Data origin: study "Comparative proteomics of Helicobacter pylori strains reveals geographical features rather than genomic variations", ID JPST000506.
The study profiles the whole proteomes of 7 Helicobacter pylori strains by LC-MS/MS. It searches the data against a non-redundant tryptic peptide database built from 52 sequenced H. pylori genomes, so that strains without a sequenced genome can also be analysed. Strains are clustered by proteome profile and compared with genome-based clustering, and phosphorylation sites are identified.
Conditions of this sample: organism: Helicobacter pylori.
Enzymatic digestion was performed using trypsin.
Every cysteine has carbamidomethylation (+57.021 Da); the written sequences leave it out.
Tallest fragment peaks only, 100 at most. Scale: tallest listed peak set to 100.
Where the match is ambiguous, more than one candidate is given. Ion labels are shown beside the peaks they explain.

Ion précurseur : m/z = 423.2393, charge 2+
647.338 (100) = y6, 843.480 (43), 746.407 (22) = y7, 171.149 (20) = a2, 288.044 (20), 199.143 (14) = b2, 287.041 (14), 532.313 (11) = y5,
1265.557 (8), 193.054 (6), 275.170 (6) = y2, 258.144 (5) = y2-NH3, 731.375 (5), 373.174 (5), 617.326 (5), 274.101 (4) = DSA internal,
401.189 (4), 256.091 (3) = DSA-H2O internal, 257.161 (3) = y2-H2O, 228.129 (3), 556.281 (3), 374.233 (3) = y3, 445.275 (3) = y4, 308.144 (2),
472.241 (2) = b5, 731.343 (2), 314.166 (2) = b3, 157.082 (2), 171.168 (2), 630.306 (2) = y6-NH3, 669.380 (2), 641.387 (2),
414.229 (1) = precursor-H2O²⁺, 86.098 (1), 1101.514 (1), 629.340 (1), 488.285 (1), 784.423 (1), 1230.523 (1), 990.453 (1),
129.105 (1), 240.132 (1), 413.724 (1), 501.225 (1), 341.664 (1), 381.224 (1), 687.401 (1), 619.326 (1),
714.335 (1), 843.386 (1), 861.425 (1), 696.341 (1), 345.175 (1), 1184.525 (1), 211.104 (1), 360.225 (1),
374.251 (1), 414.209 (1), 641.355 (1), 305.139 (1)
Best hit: VVDSAVQK (prob. 99%)
Modified residues: none | Formula: C36H64N10O13 | Monoisotopic mass: 844.4654 Da | Error: -1.6 ppm | Matched intensity: 56% | Bond coverage: 6 of 7 | Protein match: Isocitrate dehydrogenase [NADP] (icd, P56063) | Protein positions: 51-58 | Organism: Helicobacter pylori | Residues the ladder does not order: Q7-K8